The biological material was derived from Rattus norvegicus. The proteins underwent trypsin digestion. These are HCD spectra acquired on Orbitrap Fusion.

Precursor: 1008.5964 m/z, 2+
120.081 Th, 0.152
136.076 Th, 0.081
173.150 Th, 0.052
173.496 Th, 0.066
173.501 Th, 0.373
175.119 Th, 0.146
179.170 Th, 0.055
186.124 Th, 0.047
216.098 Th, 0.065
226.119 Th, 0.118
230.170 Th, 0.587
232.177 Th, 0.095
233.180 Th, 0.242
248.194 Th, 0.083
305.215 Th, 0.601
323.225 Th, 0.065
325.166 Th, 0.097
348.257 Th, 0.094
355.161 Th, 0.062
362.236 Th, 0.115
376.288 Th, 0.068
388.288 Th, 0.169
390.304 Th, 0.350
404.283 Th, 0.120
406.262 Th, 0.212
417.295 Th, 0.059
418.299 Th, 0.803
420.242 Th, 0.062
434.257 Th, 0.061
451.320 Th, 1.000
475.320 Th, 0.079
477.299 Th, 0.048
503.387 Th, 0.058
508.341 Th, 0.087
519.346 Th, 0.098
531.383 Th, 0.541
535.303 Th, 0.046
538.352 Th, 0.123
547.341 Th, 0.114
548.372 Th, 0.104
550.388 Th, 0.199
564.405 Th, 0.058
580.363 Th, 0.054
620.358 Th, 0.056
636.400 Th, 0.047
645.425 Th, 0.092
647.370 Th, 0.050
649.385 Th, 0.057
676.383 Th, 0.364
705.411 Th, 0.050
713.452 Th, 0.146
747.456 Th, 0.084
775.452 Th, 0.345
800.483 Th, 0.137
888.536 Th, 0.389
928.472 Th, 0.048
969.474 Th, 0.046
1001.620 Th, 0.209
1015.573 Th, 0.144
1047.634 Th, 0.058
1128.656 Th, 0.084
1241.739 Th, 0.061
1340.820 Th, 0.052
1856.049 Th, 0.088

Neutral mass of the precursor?
Applying (m/z − 1.00728) × 2 yields 2015.178 Da.

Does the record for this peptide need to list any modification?
Yes, report a TMTpro tag on the N-terminus and a TMTpro tag on K12.

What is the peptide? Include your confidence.
(tmtpro)-IEEVLLSQSYVK(tmtpro) (99%)

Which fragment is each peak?
451.320,y(1)
418.299,b(1)
305.215,tag ion
888.536,b(5)
676.383,b(3)
390.304,a(1)
775.452,b(4)
1001.620,b(6)
550.388,y(2)
713.452,y(3)
1015.573,y(6)
800.483,y(4)
547.341,b(2)
519.346,a(2)
1128.656,y(7)
747.456,a(4)
136.076,Imm-Y
216.098,int. SQ
1241.739,y(8)
1340.820,y(9)

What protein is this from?
Protein strawberry notch homolog 1 (Sbno1, Q5BJL5), residues 509 to 520.

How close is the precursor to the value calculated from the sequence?
With a calculated m/z of 1008.5973, the error comes to -0.9 ppm.

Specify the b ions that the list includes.
b1, b2, b3, b4, b5 and b6.